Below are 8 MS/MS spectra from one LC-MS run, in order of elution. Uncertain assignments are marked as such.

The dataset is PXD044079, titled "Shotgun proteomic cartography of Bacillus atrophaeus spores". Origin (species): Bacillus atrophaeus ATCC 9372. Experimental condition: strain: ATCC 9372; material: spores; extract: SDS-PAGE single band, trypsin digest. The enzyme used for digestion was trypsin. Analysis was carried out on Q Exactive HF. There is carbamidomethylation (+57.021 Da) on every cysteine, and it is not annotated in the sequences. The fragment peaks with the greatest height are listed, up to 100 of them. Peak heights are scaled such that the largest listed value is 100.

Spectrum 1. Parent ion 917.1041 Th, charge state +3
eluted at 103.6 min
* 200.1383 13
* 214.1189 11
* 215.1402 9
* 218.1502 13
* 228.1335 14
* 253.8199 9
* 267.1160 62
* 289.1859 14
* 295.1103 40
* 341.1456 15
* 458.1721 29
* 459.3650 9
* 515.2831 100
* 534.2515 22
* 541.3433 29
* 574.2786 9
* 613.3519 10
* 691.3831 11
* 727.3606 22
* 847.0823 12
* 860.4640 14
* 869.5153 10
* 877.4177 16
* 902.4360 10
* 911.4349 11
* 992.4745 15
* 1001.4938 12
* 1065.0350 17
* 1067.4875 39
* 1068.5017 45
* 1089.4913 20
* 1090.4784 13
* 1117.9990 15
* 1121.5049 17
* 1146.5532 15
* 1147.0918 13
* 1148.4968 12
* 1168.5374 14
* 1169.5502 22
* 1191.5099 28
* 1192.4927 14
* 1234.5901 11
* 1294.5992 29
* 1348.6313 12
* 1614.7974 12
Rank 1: MYYYKEELINVITPDQPDPEAAK and a sodium ion in place of a proton (+21.982 Da), position not fixed by the fragments
Estimated confidence: 40%
Lower-ranked matches: another sequence or form 60%
Fragment matches: 200.1383 = y(2)-H2O; 214.1189 = NV internal; 215.1402 = IT internal; 218.1502 = y(2); 228.1335 = IN internal; 267.1160 = a(2); 289.1859 = y(3); 295.1103 = b(2); 341.1456 = PDQ internal; 458.1721 = b(3); 515.2831 = y(5); 534.2515 = y(10)^2; 727.3606 = y(7); 911.4349 = precursor-NH3^3; 992.4745 = y(18)-NH3^2; 1065.0350 = y(19)^2; 1067.4875 = y(10); 1117.9990 = b(18)^2; 1146.5532 = y(20)^2; 1168.5374 = y(11)

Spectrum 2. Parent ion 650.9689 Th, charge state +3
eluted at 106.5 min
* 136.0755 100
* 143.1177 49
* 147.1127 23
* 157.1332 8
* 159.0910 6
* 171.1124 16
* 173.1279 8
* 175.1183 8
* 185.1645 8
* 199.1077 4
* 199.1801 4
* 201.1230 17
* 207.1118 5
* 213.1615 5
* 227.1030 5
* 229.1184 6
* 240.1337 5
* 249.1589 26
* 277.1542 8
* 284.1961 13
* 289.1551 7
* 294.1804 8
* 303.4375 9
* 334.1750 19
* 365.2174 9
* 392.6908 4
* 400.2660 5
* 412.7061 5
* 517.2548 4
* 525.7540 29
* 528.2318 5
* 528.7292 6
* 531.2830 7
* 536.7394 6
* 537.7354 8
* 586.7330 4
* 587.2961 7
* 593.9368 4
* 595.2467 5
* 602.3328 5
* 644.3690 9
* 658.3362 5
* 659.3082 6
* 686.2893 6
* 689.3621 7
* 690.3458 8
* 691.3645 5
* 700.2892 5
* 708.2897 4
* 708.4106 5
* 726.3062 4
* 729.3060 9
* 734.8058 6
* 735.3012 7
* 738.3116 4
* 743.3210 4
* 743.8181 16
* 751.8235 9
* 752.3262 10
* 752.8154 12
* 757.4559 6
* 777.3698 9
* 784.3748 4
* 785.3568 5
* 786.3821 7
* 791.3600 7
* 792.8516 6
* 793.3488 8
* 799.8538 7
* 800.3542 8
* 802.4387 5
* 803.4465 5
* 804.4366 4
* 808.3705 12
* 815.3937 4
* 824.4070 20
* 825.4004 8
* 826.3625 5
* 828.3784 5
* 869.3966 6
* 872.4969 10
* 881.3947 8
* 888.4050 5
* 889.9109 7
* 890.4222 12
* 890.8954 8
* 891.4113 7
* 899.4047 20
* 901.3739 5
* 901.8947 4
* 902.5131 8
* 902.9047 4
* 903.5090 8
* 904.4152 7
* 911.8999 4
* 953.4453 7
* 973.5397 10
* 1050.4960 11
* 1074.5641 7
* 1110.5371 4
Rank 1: GLYLSIDDPEGMRDAFK plus an aluminium ion in place of three protons (+23.958 Da), site not determined
Estimated confidence: 90%
Fragment matches: 136.0755 = imm Y; 143.1177 = a(2); 147.1127 = y(1); 171.1124 = b(2); 173.1279 = LS-CO internal; 199.1077 = PE-CO internal; 201.1230 = LS internal; 227.1030 = PE internal; 229.1184 = ID internal; 277.1542 = y(2)-NH3; 294.1804 = y(2); 334.1750 = b(3); 365.2174 = y(3); 412.7061 = y(7)^2; 525.7540 = y(9)^2; 586.7330 = y(10)-NH3^2; 595.2467 = y(10)^2; 686.2893 = PEGMRD internal; 700.2892 = y(12)-H2O^2; 743.8181 = y(13)-H2O^2; 752.8154 = y(13)^2; 800.3542 = y(14)-H2O^2; 824.4070 = y(7); 890.8954 = y(15)^2; 953.4453 = y(8); 1050.4960 = y(9)

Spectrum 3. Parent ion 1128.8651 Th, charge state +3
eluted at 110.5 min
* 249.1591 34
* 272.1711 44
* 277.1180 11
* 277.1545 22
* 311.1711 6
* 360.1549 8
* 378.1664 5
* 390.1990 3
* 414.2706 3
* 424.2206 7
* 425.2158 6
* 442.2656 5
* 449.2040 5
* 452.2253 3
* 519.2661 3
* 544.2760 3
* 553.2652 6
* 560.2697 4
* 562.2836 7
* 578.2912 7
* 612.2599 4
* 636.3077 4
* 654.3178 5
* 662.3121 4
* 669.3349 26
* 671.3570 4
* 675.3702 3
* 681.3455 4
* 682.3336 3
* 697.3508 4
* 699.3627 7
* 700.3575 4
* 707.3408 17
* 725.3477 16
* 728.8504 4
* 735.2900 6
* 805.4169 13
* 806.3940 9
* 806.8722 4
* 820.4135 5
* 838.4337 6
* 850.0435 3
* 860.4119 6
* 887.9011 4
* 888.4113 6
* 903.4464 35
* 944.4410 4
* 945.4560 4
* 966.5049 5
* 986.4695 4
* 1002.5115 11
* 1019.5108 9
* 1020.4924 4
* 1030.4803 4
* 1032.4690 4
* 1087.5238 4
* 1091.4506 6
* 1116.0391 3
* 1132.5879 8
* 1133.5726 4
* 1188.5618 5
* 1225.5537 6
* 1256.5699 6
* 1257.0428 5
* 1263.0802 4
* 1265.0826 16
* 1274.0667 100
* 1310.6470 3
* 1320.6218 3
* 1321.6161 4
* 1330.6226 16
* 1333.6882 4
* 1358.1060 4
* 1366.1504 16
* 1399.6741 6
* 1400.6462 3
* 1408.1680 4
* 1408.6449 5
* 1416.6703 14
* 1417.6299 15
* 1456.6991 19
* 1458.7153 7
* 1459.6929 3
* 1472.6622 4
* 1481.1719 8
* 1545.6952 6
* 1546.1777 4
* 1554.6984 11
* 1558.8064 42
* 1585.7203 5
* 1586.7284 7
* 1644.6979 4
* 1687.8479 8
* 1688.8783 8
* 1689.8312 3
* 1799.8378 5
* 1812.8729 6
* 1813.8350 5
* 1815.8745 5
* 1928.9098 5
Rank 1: YIFETALPGSLENDQVEGPNGEVPHPFSYR, carrying a sodium ion in place of a proton (+21.982 Da) at an undetermined site
Estimated confidence: 90%
Fragment matches: 249.1591 = a(2); 277.1180 = FE internal; 277.1545 = b(2); 360.1549 = FET-H2O internal; 378.1664 = FET internal; 390.1990 = IFE internal; 424.2206 = b(3); 425.2158 = y(3); 449.2040 = FETA internal; 452.2253 = y(7)^2; 553.2652 = b(4); 636.3077 = b(5)-H2O; 654.3178 = b(5); 669.3349 = y(5); 697.3508 = a(6); 707.3408 = b(6)-H2O; 725.3477 = b(6); 728.8504 = y(13)^2; 806.3940 = y(6); 820.4135 = b(7)-H2O; 838.4337 = b(7); 903.4464 = y(7); 1002.5115 = y(8); 1032.4690 = y(18)^2; 1188.5618 = y(10); 1225.5537 = y(22)^2; 1265.0826 = y(23)-H2O^2; 1274.0667 = y(23)^2; 1321.6161 = y(24)-H2O^2; 1330.6226 = y(24)^2; 1366.1504 = y(25)^2; 1399.6741 = y(12); 1408.1680 = y(26)-NH3^2; 1416.6703 = y(26)^2; 1456.6991 = y(13); 1472.6622 = y(27)-NH3^2; 1481.1719 = y(27)^2; 1545.6952 = y(28)-H2O^2; 1546.1777 = y(28)-NH3^2; 1554.6984 = y(28)^2; 1585.7203 = y(14); 1586.7284 = y(14) M+1; 1799.8378 = b(16); 1812.8729 = y(16); 1928.9098 = b(17)

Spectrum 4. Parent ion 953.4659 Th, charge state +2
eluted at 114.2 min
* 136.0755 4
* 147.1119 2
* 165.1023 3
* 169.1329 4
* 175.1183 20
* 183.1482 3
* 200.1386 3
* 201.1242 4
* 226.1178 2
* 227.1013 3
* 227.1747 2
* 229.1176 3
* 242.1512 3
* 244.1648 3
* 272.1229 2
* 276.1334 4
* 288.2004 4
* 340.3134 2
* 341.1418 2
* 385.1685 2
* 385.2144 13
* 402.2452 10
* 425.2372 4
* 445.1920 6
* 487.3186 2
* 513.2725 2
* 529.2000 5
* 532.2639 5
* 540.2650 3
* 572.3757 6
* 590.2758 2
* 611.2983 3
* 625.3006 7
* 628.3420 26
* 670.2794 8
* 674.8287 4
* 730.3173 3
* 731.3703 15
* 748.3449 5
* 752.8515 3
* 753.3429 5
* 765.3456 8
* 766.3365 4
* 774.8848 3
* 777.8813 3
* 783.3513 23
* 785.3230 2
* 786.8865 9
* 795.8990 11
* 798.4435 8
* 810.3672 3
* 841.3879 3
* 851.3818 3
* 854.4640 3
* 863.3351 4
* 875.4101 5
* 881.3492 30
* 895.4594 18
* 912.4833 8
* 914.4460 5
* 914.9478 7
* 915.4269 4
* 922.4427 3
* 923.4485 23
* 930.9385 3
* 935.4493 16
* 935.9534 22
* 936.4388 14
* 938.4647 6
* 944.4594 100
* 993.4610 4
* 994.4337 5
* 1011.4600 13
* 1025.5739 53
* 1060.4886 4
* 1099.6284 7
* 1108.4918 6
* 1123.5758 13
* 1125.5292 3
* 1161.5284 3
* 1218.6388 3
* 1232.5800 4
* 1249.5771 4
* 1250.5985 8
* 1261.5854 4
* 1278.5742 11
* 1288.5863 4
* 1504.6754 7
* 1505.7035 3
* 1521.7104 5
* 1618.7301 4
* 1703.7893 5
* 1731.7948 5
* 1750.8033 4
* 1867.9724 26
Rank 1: SVEELVADLNAVPENIR plus a calcium ion in place of two protons (+37.947 Da), site not determined
Estimated confidence: 90%
Fragment matches: 175.1183 = y(1); 201.1242 = VE-CO internal; 227.1013 = PE internal; 229.1176 = VE internal; 288.2004 = y(2); 341.1418 = PEN internal; 385.2144 = y(3)-NH3; 402.2452 = y(3); 445.1920 = b(4); 513.2725 = y(4)-H2O; 540.2650 = b(5)-H2O; 625.3006 = y(11)^2; 628.3420 = y(5); 674.8287 = y(12)^2; 731.3703 = y(13)^2; 786.8865 = y(14)-H2O^2; 795.8990 = y(14)^2; 798.4435 = y(7); 863.3351 = b(8)-H2O; 881.3492 = b(8); 895.4594 = y(8)-NH3; 912.4833 = y(8); 944.4594 = precursor-H2O^2; 994.4337 = b(9); 1025.5739 = y(9); 1108.4918 = b(10); 1161.5284 = b(11)-H2O; 1232.5800 = y(11)-NH3; 1249.5771 = y(11); 1261.5854 = b(12)-NH3; 1278.5742 = b(12); 1504.6754 = b(14); 1618.7301 = b(15); 1731.7948 = b(16)

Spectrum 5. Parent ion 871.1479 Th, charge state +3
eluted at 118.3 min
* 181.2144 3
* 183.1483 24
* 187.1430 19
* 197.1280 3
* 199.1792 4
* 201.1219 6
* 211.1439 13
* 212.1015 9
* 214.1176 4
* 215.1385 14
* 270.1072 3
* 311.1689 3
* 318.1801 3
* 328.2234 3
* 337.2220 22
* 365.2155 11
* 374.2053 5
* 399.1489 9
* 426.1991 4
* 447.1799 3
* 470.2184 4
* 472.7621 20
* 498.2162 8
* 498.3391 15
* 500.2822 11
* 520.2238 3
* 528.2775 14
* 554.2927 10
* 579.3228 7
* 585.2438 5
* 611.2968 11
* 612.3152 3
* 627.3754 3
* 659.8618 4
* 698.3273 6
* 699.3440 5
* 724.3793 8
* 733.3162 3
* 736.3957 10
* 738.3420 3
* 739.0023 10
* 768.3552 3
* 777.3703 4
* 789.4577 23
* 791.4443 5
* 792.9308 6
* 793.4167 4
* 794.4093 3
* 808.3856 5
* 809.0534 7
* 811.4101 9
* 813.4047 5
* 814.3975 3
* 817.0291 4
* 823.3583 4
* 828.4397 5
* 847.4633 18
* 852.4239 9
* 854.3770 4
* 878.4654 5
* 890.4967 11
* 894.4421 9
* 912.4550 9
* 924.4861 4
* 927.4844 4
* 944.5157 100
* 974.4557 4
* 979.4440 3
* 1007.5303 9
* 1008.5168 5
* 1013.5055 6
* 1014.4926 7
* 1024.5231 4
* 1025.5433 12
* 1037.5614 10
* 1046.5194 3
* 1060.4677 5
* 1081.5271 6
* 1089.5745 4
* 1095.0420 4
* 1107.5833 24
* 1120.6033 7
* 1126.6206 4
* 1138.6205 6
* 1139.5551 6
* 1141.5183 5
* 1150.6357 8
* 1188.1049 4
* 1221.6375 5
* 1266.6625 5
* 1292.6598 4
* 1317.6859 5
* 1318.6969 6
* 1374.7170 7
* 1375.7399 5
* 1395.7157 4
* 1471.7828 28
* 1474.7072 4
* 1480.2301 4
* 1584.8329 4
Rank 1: TILSPGDEVILPGPIYPGYEPIIR picked at isotope +2
Estimated confidence: 99%
Calculated monoisotopic mass: 2608.4152 Da | Explained intensity: 56%
Fragment matches: 183.1483 = LP-CO internal; 187.1430 = a(2); 197.1280 = b(2)-H2O; 201.1219 = LS internal; 211.1439 = LP internal; 215.1385 = b(2); 270.1072 = PGD internal; 328.2234 = b(3); 365.2155 = LPGP internal; 374.2053 = PIY internal; 399.1489 = PGDE internal; 472.7621 = y(8)^2; 498.2162 = PGDEV internal; 498.3391 = y(4); 528.2775 = PGPIY internal; 554.2927 = y(9)^2; 611.2968 = PGDEVI internal; 627.3754 = y(5); 736.3957 = y(13)^2; 792.9308 = y(14)^2; 813.4047 = b(8); 847.4633 = y(7); 890.4967 = y(16)-NH3^2; 894.4421 = b(9)-H2O; 912.4550 = b(9); 927.4844 = y(8)-NH3; 944.5157 = y(8); 1007.5303 = b(10)-H2O; 1025.5433 = b(10); 1089.5745 = y(9)-H2O; 1107.5833 = y(9); 1120.6033 = b(11)-H2O; 1138.6205 = b(11); 1374.7170 = y(12); 1471.7828 = y(13)

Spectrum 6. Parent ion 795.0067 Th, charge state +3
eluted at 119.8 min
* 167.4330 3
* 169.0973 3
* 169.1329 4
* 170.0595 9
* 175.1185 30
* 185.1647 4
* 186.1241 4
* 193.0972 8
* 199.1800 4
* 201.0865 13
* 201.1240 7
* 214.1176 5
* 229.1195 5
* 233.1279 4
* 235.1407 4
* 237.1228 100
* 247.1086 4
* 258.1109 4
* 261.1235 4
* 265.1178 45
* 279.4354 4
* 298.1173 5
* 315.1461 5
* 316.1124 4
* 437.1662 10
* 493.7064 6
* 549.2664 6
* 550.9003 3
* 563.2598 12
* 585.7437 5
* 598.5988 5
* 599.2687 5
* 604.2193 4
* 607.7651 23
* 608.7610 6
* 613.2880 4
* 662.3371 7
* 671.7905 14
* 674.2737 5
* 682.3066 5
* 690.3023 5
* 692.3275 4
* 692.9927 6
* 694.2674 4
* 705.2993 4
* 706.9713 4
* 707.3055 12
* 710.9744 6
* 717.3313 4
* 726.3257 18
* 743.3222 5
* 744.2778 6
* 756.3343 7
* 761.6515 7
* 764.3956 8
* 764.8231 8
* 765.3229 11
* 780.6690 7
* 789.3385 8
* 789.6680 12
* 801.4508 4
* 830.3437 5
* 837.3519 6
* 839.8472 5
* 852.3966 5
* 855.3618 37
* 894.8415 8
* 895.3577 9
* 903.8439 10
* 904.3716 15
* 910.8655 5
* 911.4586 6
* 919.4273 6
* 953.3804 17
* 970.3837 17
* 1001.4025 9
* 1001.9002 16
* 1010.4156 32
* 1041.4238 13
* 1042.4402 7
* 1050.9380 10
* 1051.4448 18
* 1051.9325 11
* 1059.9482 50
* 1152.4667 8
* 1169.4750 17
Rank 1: TYVNVEEILDQADEYMQER plus a calcium ion in place of two protons (+37.947 Da), site not determined
Estimated confidence: 90%
Fragment matches: 175.1185 = y(1); 186.1241 = VN-CO internal; 214.1176 = VN internal; 237.1228 = a(2); 247.1086 = b(2)-H2O; 265.1178 = b(2); 316.1124 = ADE internal; 563.2598 = y(4); 690.3023 = y(11)-H2O^2; 706.9713 = y(17)^3; 726.3257 = y(5); 744.2778 = b(6); 789.3385 = precursor-NH3^3; 789.6680 = precursor-NH3^3 M+1; 837.3519 = y(6)-H2O; 855.3618 = y(6); 894.8415 = y(14)-H2O^2; 895.3577 = y(14)-NH3^2; 903.8439 = y(14)^2; 953.3804 = y(15)^2; 970.3837 = y(7); 1001.4025 = y(16)-H2O^2; 1001.9002 = y(16)-NH3^2; 1010.4156 = y(16)^2; 1041.4238 = y(8); 1050.9380 = y(17)-H2O^2; 1051.4448 = y(17)-NH3^2; 1059.9482 = y(17)^2; 1152.4667 = y(9)-NH3; 1169.4750 = y(9)

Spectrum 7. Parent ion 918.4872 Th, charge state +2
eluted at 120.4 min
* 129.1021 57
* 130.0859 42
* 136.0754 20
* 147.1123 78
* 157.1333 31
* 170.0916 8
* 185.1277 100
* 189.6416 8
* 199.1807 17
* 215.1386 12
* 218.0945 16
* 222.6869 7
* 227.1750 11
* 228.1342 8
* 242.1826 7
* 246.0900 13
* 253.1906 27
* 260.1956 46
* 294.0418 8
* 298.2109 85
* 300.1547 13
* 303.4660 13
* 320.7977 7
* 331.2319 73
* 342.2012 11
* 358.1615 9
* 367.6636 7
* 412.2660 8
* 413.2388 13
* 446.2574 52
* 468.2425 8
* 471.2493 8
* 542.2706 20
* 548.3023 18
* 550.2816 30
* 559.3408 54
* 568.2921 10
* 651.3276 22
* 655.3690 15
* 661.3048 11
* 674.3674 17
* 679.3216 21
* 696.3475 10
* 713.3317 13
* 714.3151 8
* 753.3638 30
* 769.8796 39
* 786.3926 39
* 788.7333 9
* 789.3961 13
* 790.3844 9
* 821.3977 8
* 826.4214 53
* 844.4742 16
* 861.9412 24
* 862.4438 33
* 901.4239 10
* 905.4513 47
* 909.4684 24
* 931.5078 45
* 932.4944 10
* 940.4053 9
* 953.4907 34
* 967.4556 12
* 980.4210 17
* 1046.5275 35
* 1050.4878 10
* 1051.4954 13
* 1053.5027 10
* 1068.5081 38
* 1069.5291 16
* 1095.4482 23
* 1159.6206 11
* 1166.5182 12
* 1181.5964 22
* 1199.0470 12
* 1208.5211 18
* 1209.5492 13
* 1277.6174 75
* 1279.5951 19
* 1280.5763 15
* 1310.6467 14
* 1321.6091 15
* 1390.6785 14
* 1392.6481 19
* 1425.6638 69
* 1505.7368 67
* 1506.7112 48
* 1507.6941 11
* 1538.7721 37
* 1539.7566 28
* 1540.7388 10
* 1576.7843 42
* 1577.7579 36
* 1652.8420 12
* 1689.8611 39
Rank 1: IAILDEIDSGLDIDALK and a sodium ion in place of a proton (+21.982 Da), position not fixed by the fragments
Estimated confidence: 90%
Fragment matches: 129.1021 = y(1)-H2O; 130.0859 = y(1)-NH3; 147.1123 = y(1); 157.1333 = a(2); 185.1277 = b(2); 199.1807 = IL-CO internal; 227.1750 = IL internal; 260.1956 = y(2); 298.2109 = b(3); 300.1547 = IDA internal; 331.2319 = y(3); 342.2012 = ILD internal; 358.1615 = LDE internal; 413.2388 = AILD internal; 446.2574 = y(4); 559.3408 = y(5); 655.3690 = b(6); 674.3674 = y(6); 713.3317 = y(13)^2; 769.8796 = y(14)^2; 826.4214 = y(15)^2; 844.4742 = y(8); 861.9412 = y(16)^2; 862.4438 = y(16)^2 M+1; 905.4513 = b(8); 909.4684 = precursor-H2O^2; 931.5078 = y(9); 1050.4878 = y(10)-H2O; 1051.4954 = y(10)-NH3; 1068.5081 = y(10); 1181.5964 = y(11); 1277.6174 = b(12); 1310.6467 = y(12); 1425.6638 = y(13); 1505.7368 = b(14); 1538.7721 = y(14); 1576.7843 = b(15); 1689.8611 = b(16)

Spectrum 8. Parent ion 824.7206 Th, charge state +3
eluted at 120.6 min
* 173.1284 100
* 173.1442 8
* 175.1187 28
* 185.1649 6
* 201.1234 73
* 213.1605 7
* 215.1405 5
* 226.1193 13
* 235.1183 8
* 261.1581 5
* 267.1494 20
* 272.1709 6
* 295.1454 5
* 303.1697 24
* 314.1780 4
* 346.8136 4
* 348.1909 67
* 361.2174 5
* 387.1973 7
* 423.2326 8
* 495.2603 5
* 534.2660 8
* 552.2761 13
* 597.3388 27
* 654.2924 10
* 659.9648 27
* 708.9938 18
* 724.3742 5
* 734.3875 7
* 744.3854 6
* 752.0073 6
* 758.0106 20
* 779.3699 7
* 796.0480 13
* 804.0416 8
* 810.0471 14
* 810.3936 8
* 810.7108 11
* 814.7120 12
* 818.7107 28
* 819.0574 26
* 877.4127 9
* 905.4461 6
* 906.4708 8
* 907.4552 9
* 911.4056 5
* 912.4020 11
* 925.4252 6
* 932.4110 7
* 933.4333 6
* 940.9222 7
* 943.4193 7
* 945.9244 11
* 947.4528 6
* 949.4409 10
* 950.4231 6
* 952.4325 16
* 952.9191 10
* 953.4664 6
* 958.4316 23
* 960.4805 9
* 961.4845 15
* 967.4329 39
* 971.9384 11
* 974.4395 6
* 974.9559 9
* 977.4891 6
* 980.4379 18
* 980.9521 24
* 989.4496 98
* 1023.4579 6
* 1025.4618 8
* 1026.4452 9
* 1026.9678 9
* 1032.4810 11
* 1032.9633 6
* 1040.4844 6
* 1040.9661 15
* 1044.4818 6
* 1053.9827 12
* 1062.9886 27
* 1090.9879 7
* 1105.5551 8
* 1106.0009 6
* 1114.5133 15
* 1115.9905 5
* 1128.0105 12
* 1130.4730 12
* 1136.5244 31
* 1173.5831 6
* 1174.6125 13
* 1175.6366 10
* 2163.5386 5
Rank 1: no reliable match